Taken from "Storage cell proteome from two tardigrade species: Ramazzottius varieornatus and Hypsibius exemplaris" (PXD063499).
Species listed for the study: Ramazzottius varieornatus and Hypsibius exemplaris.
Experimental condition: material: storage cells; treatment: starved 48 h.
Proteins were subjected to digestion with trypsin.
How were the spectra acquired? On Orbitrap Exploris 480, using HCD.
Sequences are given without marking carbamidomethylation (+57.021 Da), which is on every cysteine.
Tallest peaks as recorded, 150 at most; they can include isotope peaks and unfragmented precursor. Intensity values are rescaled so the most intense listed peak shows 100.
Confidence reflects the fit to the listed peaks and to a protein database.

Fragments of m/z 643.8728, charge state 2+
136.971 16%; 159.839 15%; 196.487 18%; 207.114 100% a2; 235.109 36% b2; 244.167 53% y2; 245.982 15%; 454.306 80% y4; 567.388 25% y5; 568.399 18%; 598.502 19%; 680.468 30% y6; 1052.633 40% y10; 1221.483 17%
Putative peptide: SFSADVLIPLPK
Conf.: fairly confident
Modified residues: none
Elemental formula: C61H99N13O17
Error: +2.2 ppm
Matched intensity: 75%
Bond coverage: 5 of 11
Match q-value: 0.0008
Source protein: TEP1-F (BV898_06922, A0A1W0WV32)
Residues: 930-941
Precursor neutral mass: 1285.731 Da
Order not shown by the fragments: S1-F2, S3-V6, P9-L10, P11-K12